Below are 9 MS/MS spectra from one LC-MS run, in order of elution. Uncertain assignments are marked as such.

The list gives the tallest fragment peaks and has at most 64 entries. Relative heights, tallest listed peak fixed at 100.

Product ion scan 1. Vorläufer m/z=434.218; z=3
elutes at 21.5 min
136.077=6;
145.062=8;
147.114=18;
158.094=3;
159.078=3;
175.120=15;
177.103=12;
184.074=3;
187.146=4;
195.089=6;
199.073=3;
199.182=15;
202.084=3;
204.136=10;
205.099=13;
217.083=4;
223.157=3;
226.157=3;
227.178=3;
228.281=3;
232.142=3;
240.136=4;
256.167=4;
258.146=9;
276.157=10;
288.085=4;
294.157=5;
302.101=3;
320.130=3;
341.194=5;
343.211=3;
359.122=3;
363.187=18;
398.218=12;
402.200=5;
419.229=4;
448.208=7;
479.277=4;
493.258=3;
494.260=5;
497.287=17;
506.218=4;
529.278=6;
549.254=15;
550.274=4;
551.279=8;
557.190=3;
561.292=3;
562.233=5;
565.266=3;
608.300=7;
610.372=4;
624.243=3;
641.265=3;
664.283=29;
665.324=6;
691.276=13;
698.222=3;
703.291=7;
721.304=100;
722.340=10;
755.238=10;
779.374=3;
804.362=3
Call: KGTDC[Carbamidomethyl]EIVGHGK
Probability: 99%
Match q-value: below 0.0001
Labelled peaks:
147.114,y1+
204.136,y2+
294.157,internal VGH
341.194,y3+
398.218,y4+
402.200,b4+
497.287,y5+
549.254,b10++
562.233,b5+
610.372,y6+
691.276,b6+
804.362,b7+

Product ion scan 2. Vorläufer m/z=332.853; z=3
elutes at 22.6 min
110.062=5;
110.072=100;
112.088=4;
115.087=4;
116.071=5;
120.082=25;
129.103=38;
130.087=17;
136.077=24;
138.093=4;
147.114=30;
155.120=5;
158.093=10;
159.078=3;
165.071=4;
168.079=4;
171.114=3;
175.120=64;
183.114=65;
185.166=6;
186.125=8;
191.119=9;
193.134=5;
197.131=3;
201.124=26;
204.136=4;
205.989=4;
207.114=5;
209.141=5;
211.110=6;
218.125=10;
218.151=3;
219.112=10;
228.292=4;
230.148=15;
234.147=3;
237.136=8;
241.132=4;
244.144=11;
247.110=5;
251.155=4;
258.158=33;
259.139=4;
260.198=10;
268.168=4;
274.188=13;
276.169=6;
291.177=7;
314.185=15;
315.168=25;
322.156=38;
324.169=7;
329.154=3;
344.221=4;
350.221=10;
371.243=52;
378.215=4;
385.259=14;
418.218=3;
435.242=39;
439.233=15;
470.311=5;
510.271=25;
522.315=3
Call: HVLHAYTR
Probability: 99%
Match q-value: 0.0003
Labelled peaks:
110.072,immonium H
112.088,immonium R-NH3
136.077,immonium Y
158.093,y1-NH3+
175.120,y1+
209.141,a2+
237.136,b2+
244.144,b4++
258.158,y2-H2O+
259.139,y2-NH3+
276.169,y2+
315.168,y5-H2O++
324.169,y5++
350.221,b3+
439.233,y3+
510.271,y4+

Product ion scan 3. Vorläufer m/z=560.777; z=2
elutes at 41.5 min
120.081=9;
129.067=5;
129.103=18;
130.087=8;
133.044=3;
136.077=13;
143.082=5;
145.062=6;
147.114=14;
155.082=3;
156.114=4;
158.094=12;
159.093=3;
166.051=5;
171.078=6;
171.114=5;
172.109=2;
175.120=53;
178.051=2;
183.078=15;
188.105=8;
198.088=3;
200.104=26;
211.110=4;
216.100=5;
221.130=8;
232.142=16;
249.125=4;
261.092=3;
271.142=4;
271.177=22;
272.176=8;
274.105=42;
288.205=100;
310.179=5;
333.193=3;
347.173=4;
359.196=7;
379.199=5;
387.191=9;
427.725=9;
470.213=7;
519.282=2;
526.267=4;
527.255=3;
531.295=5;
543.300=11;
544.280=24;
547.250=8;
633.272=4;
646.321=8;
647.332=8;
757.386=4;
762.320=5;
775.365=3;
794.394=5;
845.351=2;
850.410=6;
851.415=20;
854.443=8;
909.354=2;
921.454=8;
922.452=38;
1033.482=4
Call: AQAGFVAEDGR
Probability: 99%
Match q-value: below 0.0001
Labelled peaks:
120.081,immonium F
158.094,y1-NH3+
172.109,a2+
175.120,y1+
183.078,b2-NH3+
200.104,b2+
232.142,y2+
271.142,b3+
347.173,y3+
547.250,y5+
646.321,y6+
850.410,y8+
921.454,y9+

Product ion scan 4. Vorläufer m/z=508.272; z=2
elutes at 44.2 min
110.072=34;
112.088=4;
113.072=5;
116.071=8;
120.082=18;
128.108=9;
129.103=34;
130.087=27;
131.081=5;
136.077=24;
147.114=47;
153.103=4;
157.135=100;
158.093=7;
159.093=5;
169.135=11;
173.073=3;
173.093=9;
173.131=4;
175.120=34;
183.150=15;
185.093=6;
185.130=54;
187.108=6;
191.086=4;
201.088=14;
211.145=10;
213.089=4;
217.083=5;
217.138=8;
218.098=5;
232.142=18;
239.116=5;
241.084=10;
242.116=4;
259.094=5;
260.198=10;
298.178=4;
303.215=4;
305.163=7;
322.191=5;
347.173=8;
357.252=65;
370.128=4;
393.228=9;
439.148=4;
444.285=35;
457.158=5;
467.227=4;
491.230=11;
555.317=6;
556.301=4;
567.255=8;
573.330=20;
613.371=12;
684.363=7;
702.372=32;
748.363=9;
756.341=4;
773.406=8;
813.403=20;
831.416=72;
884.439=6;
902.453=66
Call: LAEEESPIK
Probability: 99%
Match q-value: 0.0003
Labelled peaks:
129.103,y1-H2O+
130.087,y1-NH3+
147.114,y1+
157.135,a2+
173.093,internal AE-CO
183.150,internal PI-CO
185.093,internal SP
185.130,b2+
201.088,internal AE
211.145,internal PI
217.083,internal ES
241.084,internal EE-H2O
259.094,internal EE
260.198,y2+
298.178,internal SPI
357.252,y3+
444.285,y4+
555.317,y5-H2O+
556.301,y5-NH3+
573.330,y5+
684.363,y6-H2O+
702.372,y6+
756.341,b7+
813.403,y7-H2O+
831.416,y7+
884.439,y8-H2O+
902.453,y8+

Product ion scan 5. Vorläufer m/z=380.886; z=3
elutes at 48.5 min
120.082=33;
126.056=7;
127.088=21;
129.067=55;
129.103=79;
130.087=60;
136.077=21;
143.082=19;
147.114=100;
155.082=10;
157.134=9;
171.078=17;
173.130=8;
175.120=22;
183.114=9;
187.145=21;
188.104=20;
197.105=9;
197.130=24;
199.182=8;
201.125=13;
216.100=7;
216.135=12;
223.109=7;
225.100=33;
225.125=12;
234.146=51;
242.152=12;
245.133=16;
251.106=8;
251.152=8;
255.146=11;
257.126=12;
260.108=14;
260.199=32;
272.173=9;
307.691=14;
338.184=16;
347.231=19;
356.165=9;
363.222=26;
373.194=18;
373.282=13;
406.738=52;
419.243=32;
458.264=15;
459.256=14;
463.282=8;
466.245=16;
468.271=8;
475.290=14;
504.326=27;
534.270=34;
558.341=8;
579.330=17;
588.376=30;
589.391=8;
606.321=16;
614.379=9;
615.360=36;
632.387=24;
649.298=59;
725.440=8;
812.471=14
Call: NTLSHLQISK
Probability: 99%
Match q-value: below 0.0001
Labelled peaks:
129.103,y1-H2O+
130.087,y1-NH3+
147.114,y1+
188.104,a2+
216.100,b2+
216.135,y2-H2O+
234.146,y2+
338.184,internal LSH
347.231,y3+
363.222,y6++
406.738,y7++
458.264,y4-NH3+
463.282,y8++
466.245,internal SHLQ
475.290,y4+
588.376,y5+
725.440,y6+
812.471,y7+

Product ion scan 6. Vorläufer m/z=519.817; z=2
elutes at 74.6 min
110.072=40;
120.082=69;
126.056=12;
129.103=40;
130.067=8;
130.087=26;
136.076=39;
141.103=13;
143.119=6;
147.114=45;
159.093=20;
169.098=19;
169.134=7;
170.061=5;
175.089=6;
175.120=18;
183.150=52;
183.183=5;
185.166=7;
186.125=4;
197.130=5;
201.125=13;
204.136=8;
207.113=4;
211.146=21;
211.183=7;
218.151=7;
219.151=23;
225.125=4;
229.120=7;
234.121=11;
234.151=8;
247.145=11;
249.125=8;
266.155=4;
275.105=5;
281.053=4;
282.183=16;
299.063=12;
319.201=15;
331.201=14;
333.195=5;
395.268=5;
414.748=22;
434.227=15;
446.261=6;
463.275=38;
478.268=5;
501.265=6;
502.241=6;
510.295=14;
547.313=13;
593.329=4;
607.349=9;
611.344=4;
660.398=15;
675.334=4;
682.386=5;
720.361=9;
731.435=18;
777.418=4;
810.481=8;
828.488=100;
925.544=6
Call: LPPALLDTAK
Probability: 99%
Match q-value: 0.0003
Labelled peaks:
129.103,y1-H2O+
130.087,y1-NH3+
141.103,internal PA-CO
147.114,y1+
169.098,internal PA
183.150,a2+
201.125,y2-NH3+
211.146,b2+
218.151,y2+
229.120,internal LD
282.183,internal PAL
319.201,y3+
395.268,internal PALL
414.748,y8++
434.227,y4+
463.275,y9++
510.295,internal PALLD
547.313,y5+
607.349,internal PPALLD
611.344,internal PALLDT
660.398,y6+
731.435,y7+
810.481,y8-H2O+
828.488,y8+
925.544,y9+

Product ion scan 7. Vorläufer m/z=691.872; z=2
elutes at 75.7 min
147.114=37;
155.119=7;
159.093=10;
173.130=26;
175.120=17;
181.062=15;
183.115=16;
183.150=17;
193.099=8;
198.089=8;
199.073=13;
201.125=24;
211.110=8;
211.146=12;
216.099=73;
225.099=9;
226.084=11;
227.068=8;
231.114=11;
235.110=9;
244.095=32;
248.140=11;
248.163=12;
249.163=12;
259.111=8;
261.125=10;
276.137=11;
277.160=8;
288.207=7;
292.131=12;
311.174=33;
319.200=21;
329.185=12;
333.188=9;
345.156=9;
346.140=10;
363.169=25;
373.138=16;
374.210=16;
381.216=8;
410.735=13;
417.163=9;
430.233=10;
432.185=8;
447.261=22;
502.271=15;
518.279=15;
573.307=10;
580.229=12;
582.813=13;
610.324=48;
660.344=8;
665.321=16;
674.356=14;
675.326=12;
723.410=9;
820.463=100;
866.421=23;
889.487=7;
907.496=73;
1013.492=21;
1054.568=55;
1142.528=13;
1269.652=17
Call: ISQFSPIYQATK
Probability: 99%
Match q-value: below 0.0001
Labelled peaks:
147.114,y1+
173.130,a2+
183.115,b2-H2O+
183.150,internal PI-CO
198.089,internal SQ-H2O
201.125,b2+
211.146,internal PI
216.099,internal SQ
235.110,internal FS
248.140,internal QF-CO
248.163,y2+
276.137,internal QF
292.131,internal YQ
311.174,b3-H2O+
319.200,y3+
329.185,b3+
345.156,internal SQF-H2O
363.169,internal SQF
374.210,internal PIY
410.735,y7++
430.233,y4-NH3+
447.261,y4+
502.271,internal PIYQ
573.307,internal PIYQA
582.813,y10-H2O++
610.324,y5+
660.344,b6+
674.356,internal PIYQAT
723.410,y6+
820.463,y7+
889.487,y8-H2O+
907.496,y8+
1054.568,y9+
1269.652,y11+

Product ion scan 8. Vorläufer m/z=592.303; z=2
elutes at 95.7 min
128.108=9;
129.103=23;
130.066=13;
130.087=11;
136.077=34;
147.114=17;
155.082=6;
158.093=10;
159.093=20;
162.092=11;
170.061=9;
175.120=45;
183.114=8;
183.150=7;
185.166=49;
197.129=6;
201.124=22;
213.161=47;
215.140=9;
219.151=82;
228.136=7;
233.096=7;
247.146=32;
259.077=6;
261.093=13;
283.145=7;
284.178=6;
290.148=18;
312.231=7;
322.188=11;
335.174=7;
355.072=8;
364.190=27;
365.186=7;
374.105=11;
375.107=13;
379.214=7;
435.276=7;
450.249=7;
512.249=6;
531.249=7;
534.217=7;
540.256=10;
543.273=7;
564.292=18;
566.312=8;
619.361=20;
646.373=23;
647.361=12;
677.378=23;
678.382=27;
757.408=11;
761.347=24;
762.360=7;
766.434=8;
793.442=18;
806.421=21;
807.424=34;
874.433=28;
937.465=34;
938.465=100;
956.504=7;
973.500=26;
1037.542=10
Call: FVMELNAGFR
Probability: 99%
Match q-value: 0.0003
Labelled peaks:
158.093,y1-NH3+
175.120,y1+
219.151,a2+
247.146,b2+
322.188,y2+
379.214,y3+
450.249,y4+
564.292,y5+
677.378,y6+
806.421,y7+
937.465,y8+

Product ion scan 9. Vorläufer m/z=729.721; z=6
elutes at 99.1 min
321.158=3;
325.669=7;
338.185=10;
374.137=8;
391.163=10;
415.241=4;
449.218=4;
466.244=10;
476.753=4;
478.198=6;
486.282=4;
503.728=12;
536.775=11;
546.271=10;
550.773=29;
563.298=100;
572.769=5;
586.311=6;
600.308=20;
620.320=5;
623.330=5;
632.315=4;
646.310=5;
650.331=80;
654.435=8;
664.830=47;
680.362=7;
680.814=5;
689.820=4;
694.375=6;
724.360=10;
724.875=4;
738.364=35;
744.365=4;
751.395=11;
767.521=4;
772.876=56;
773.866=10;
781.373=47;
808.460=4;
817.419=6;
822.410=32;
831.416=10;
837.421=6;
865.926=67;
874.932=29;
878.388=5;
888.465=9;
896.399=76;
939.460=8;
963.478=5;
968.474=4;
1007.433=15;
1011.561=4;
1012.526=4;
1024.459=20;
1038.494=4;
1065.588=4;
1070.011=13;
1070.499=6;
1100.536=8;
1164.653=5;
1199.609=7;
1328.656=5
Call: RAIISLLQNEQKPSTQVDVFGIC[Carbamidomethyl]PTEVSTSHEGGAVIVHR
Probability: 60%
Labelled peaks:
623.330,y12-NH3++
654.435,b6+
767.521,b7+
831.416,y16-NH3++
888.465,y17++
968.474,y18++
1011.561,b18++

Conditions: The sample analysed here came from Bombyx mori. Recorded for this sample: material: whole animal; time: egg, freshly laid (white); stage: egg. The digest was prepared with trypsin. The instrument in this experiment was Orbitrap Exploris 480; ions were fragmented by HCD.